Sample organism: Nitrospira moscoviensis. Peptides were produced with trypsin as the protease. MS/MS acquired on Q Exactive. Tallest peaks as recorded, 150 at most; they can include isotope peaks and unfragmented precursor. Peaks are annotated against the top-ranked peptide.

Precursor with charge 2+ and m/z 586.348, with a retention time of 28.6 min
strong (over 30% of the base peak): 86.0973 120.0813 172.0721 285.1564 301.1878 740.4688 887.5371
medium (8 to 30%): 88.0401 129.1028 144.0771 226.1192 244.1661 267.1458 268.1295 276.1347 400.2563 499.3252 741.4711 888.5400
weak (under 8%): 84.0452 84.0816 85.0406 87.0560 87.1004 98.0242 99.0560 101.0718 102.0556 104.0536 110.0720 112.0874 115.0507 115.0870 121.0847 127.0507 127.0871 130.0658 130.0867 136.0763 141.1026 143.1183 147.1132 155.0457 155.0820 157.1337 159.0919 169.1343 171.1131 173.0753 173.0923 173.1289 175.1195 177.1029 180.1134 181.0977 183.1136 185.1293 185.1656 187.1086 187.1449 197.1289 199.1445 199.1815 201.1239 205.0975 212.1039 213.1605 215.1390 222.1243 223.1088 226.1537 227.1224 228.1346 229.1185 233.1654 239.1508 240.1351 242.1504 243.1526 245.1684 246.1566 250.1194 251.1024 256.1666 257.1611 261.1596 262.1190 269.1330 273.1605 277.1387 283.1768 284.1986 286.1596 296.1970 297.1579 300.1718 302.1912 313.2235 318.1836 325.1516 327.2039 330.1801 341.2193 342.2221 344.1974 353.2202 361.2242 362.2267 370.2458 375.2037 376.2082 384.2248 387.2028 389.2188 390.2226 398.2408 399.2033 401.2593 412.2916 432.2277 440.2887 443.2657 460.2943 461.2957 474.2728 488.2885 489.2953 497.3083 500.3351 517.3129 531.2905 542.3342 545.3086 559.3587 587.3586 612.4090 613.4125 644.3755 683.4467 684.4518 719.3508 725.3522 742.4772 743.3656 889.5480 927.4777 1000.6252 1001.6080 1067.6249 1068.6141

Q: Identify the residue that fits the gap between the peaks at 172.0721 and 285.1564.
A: A residue mass of 113.0841, that of leucine or isoleucine (L/I), matches the observed gap of 113.0843.

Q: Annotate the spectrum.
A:
- 84.0816: K-NH3 immonium
- 86.0973: L/I immonium
- 87.0560: a1+
- 87.1004: L/I immonium isotope
- 120.0813: F immonium
- 121.0847: F immonium isotope
- 127.0871: int GP-CO
- 129.1028: y1-H2O+
- 130.0867: y1-NH3+
- 143.1183: int GL-CO
- 144.0771: a2+
- 147.1132: y1+
- 155.0457: b2-NH3+
- 155.0820: int GP
- 157.1337: int AI-CO
- 171.1131: int GL
- 172.0721: b2+
- 173.0753: b2+ isotope
- 177.1029: int FG-CO
- 185.1293: int AI
- 185.1656: int IV-CO
- 199.1445: int VV
- 205.0975: int FG
- 213.1605: int IV
- 226.1537: y2-H2O+
- 233.1654: int LF-CO
- 242.1504: int GAI
- 243.1526: int GAI isotope
- 244.1661: y2+
- 245.1684: y2+ isotope
- 256.1666: int VVG
- 257.1611: a3+
- 261.1596: int LF
- 267.1458: b3-H2O+
- 268.1295: b3-NH3+
- 269.1330: b3-NH3+ isotope
- 276.1347: int FGA
- 277.1387: int FGA isotope
- 283.1768: y3-H2O+
- 284.1986: int AIV
- 285.1564: b3+
- 286.1596: b3+ isotope
- 301.1878: y3+
- 302.1912: y3+ isotope
- 318.1836: int GLF
- 341.2193: int GAIV
- 342.2221: int GAIV isotope
- 353.2202: int VVGP
- 375.2037: int GLFG
- 376.2082: int GLFG isotope
- 389.2188: int LFGA
- 390.2226: int LFGA isotope
- 400.2563: y4+
- 401.2593: y4+ isotope
- 432.2277: b4+
- 499.3252: y5+
- 612.4090: y6+
- 613.4125: y6+ isotope
- 683.4467: y7+
- 684.4518: y7+ isotope
- 740.4688: y8+
- 741.4711: y8+ isotope
- 742.4772: y8+ 2nd isotope
- 887.5371: y9+
- 888.5400: y9+ isotope
- 889.5480: y9+ 2nd isotope
- 1000.6252: y10+

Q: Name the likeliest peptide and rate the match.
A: NGLFGAIVVGPK [high]

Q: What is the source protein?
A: Plastocyanin-like domain-containing protein (NITMOv2_3660, A0A0K2GHG0), residues 1372 to 1383.

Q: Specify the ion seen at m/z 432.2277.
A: The m/z 432.2277 peak is b4+, meaning the first 4 residues (NGLF), charge 1+.

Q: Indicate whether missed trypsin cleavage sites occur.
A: None were missed.